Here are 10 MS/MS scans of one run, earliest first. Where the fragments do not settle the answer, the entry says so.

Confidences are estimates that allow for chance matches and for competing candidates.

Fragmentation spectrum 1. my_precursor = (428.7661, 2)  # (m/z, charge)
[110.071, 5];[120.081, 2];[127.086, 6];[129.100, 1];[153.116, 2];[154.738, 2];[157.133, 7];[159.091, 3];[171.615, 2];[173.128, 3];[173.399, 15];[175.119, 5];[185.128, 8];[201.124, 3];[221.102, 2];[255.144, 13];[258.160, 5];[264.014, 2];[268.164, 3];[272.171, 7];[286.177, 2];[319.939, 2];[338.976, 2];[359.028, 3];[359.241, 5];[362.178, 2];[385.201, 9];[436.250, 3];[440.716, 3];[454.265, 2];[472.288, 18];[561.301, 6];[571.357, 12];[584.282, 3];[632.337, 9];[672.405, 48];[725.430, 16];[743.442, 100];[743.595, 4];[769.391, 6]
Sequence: LAVLVGER
Conf.: 0.70
Competing matches: nothing close
Annotated peaks: 743.442 (y7), 672.405 (y6), 725.430 (y7-H2O), 185.128 (b2), 157.133 (a2), 175.119 (y1)
Probably mixed in: VWVEHASDIAR, 3+, precursor 428.22. Ions: 359.241 (y3), 561.301 (y5), 632.337 (y6), 769.391 (y7)

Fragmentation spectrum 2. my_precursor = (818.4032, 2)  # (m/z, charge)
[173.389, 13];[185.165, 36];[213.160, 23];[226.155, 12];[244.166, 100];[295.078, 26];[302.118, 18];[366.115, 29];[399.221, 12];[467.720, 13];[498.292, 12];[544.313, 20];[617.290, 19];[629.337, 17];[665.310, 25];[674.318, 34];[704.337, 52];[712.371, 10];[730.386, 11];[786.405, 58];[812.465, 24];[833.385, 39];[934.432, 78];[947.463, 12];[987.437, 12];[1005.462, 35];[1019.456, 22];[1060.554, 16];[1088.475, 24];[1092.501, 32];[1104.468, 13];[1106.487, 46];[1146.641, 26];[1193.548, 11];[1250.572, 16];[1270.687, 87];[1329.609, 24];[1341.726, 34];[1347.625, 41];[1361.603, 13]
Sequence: M[Oxidation]M[Oxidation]APILDEIAEDKK
Conf.: 0.90
Competing matches: nothing close
Modified residues: oxidation on M1 and oxidation on M2 | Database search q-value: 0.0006 | Protein: Thioredoxin (trxA2, A0A0D8FT52) | Species: Ferrimicrobium acidiphilum | Residues the ladder does not order: P4-I5, D7-D12
Annotated peaks: 1270.687 (y11), 786.405 (prec-CH4SO++), 1341.726 (y12), 366.115 (b3), 295.078 (b2), 302.118 (b3-CH4SO), 1060.554 (y9), 1361.603 (b12), 947.463 (y8)

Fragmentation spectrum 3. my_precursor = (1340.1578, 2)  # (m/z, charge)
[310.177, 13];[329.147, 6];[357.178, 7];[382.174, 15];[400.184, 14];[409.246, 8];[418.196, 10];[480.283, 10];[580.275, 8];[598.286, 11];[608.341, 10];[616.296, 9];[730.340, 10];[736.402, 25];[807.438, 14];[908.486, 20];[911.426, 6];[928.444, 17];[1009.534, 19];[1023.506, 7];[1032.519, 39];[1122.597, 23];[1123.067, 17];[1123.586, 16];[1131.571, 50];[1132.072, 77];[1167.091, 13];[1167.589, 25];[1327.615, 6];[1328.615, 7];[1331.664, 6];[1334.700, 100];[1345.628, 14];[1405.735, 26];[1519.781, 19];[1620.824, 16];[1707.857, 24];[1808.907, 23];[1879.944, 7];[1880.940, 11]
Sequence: TSASAPTPSATSTNAPDLTTAGAQAVYK
Conf.: 0.99
Competing matches: nothing close
Modified residues: none | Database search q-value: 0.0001 | Protein: Oligopeptide-binding protein AppA (appA1, A0A0D8FR19) | Species: Ferrimicrobium acidiphilum | Residues the ladder does not order: T1-S4, P6-T7, P8-S9, P16-L18, G22-A23, Y27-K28
Annotated peaks: 1334.700 (y13), 1132.072 (y23++ iso1), 1131.571 (y23++), 1032.519 (y21++), 1405.735 (y14), 736.402 (y7), 1167.589 (y24++ iso1), 1707.857 (y17), 1808.907 (y18), 908.486 (y9), 1009.534 (y10), 1519.781 (y15), 1620.824 (y16), 400.184 (b5-H2O), 1345.628 (b15), 807.438 (y8), 310.177 (y2), 1167.091 (y24++), 1880.940 (y19 iso1), 598.286 (b7-H2O), 480.283 (y4), 418.196 (b5), 608.341 (y5), 616.296 (b7), 409.246 (y3), 1879.944 (y19), 1328.615 (b15-H2O iso1), 1023.506 (y21-H2O++), 357.178 (int(SAPT)), 329.147 (b4-H2O), 1327.615 (b15-H2O)

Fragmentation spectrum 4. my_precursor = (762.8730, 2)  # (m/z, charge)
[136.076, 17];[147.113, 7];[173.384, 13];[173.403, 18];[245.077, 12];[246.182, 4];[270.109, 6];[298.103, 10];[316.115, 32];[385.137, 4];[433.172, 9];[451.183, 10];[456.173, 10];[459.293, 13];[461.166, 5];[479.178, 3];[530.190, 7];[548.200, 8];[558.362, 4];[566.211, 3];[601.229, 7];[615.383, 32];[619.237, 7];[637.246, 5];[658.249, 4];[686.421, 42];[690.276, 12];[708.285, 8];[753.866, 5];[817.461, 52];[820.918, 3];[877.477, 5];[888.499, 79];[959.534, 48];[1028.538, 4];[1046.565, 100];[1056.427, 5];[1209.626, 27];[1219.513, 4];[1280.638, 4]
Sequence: EDAYSAAMAGVNVVK
Conf.: 0.99
Competing matches: nothing close
Modified residues: none | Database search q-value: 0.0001 | Protein: Leucine/isoleucine/valine transporter permease subunit (FEAC_28870, A0A0D8FR04) | Species: Ferrimicrobium acidiphilum | Residues the ladder does not order: E1-D2, N12-V13
Annotated peaks: 1046.565 (y11), 888.499 (y9), 817.461 (y8), 959.534 (y10), 686.421 (y7), 316.115 (b3), 615.383 (y6), 1209.626 (y12), 136.076 (imm Y), 459.293 (y4), 245.077 (b2), 690.276 (b7-H2O), 451.183 (a4), 298.103 (b3-H2O), 708.285 (b7), 548.200 (b5-H2O), 619.237 (b6-H2O), 147.113 (y1), 461.166 (b4-H2O), 637.246 (b6), 753.866 (prec-H2O++), 246.182 (y2), 558.362 (y5), 479.178 (b4), 566.211 (b5)

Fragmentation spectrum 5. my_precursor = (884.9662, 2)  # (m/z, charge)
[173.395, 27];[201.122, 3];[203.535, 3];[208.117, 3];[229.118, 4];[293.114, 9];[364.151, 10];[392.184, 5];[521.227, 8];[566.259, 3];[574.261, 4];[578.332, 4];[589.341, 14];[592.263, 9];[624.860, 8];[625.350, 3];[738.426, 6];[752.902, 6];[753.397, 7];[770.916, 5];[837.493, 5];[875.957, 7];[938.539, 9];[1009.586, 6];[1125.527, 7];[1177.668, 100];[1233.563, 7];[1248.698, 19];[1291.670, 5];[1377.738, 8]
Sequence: EVYEAPAATVLLEAHR
Conf.: 0.99
Competing matches: nothing close
Modified residues: none | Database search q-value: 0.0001 | Protein: Argininosuccinate synthase (argG, A0A0D8FSV4) | Species: Ferrimicrobium acidiphilum | Residues the ladder does not order: E1-V2, P6-A7, L12-R16
Annotated peaks: 1177.668 (y11), 1248.698 (y12), 589.341 (y11++), 364.151 (int(YEA)), 938.539 (y8), 293.114 (int(YE)), 592.263 (b5), 1377.738 (y13), 624.860 (y12++), 521.227 (b4), 875.957 (prec-H2O++), 1009.586 (y9), 738.426 (y6), 837.493 (y7), 770.916 (y14++), 392.184 (b3), 229.118 (b2), 574.261 (b5-H2O), 625.350 (y5), 201.122 (a2)

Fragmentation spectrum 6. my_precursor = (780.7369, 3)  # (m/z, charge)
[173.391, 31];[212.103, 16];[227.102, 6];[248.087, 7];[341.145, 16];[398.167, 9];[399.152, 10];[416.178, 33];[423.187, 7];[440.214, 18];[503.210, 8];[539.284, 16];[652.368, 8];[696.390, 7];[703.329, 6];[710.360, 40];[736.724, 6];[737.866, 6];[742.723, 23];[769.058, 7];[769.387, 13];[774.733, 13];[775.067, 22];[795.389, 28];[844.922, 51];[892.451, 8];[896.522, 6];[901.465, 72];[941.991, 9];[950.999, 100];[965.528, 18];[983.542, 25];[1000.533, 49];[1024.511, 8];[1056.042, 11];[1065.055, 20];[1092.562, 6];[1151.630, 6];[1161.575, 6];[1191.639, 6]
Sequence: NPEVVLVDELAHTNVPGSGAHGK
Conf.: 0.90
Competing matches: nothing close
Modified residues: none | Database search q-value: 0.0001 | Protein: Sensor protein KdpD (kdpD2, A0A0D8FTI1) | Species: Ferrimicrobium acidiphilum | Residues the ladder does not order: D8-A11, T13-V15, P16-K23
Annotated peaks: 950.999 (y19++), 901.465 (y18++), 844.922 (y17++), 1000.533 (y20++), 710.360 (y8), 795.389 (y16++), 742.723 (y22+++), 775.067 (prec-NH3+++), 1065.055 (y21++), 440.214 (b4), 539.284 (b5), 341.145 (b3), 212.103 (b2), 774.733 (prec-H2O+++), 1056.042 (y21-H2O++), 941.991 (y19-H2O++), 652.368 (b6), 1024.511 (y11), 892.451 (y18-H2O++), 423.187 (b4-NH3), 1161.575 (y12), 227.102 (int(PE))

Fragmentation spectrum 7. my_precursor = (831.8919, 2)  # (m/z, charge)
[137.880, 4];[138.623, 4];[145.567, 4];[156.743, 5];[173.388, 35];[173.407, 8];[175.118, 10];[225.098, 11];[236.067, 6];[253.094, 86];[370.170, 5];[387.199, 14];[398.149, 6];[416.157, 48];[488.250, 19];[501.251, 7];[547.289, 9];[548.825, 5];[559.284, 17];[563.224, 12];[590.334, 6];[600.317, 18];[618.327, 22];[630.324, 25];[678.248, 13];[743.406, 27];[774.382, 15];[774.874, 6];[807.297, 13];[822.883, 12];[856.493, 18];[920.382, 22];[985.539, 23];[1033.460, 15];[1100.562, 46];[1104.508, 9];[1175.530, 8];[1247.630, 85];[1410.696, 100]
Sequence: DHYFDELLAATPDR
Conf.: 0.99
Competing matches: nothing close
Modified residues: none | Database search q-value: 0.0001 | Protein: acetate--CoA ligase (acsA1, A0A0D8FU52) | Species: Ferrimicrobium acidiphilum | Residues the ladder does not order: P12-D13
Annotated peaks: 1410.696 (y12), 253.094 (b2), 1247.630 (y11), 416.157 (b3), 1100.562 (y10), 743.406 (y7), 630.324 (y6), 985.539 (y9), 920.382 (b7), 488.250 (y4), 856.493 (y8), 559.284 (y5), 1033.460 (b8), 774.382 (y13++), 387.199 (y3), 807.297 (b6), 678.248 (b5), 563.224 (b4), 822.883 (prec-H2O++), 225.098 (a2), 175.118 (y1), 1104.508 (b9), 1175.530 (b10), 398.149 (b3-H2O), 370.170 (y3-NH3)

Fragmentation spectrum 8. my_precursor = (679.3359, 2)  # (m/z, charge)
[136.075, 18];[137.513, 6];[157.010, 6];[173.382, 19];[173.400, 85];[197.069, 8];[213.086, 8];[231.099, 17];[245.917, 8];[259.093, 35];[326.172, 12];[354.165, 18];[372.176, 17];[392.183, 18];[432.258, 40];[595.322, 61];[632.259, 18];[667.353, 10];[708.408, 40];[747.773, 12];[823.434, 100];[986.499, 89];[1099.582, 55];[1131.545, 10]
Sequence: EELYDLYGSLR
Conf.: 0.99
Competing matches: nothing close
Modified residues: none | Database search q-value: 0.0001 | Protein: Phosphotransferase enzyme family protein (FEAC_14280, A0A0D8FUK6) | Species: Ferrimicrobium acidiphilum | Residues the ladder does not order: G8-R11
Annotated peaks: 823.434 (y7), 986.499 (y8), 595.322 (y5), 1099.582 (y9), 708.408 (y6), 432.258 (y4), 259.093 (b2), 136.075 (imm Y), 392.183 (int(LYD)), 354.165 (b3-H2O), 632.259 (b5-H2O), 372.176 (b3), 231.099 (a2)

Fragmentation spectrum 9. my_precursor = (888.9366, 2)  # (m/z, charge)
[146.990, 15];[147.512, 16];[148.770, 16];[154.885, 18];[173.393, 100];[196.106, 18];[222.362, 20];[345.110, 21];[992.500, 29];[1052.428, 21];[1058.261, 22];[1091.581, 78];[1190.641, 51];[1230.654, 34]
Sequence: EDDGGLVVENLVFGGEK
Conf.: 0.60
Competing matches: nothing close
Annotated peaks: 1091.581 (y10), 1190.641 (y11), 992.500 (y9)

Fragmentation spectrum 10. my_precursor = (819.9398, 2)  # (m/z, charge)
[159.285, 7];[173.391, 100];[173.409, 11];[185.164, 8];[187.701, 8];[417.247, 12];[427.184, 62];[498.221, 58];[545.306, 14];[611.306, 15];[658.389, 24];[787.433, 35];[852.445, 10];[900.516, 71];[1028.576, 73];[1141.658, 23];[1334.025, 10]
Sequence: [Gln->pyro-Glu]-QTVDALQLEIQELR
Conf.: 0.99
Competing matches: nothing close
Modified residues: cyclisation to pyroglutamate on the N-terminus | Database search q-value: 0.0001 | Protein: AAA ATPase forming ring-shaped complexes (mpa, A0A0D8FXC0) | Species: Ferrimicrobium acidiphilum | Residues the ladder does not order: Q1-D4, E12-R14
Annotated peaks: 1028.576 (y8), 900.516 (y7), 427.184 (b4), 498.221 (b5), 787.433 (y6), 658.389 (y5), 1141.658 (y9), 611.306 (b6), 545.306 (y4), 417.247 (y3), 852.445 (b8)

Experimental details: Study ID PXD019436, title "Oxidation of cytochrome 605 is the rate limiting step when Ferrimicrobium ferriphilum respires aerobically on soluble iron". Source organism: Ferrimicrobium acidiphilum DSM 19497. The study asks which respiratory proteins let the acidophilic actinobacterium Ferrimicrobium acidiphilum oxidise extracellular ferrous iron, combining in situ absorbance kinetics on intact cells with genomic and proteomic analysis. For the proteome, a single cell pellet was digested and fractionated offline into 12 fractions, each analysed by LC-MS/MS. Cells lysed in 1% SDS with sonication, reduced with TCEP, alkylated with iodoacetamide, chloroform-methanol precipitated, trypsin digested, SepPak cleaned, basic reverse phase fractionated into 12 fractions; nano C18 LC on Orbitrap Fusion, DDA HCD. Recorded for this sample: run type: fraction series; strain: DSM 19497; material: cells; fraction: basic reverse phase fraction 08. Cleavage enzyme: trypsin. The fragmentation method was HCD, and the measurements were made on Orbitrap Fusion.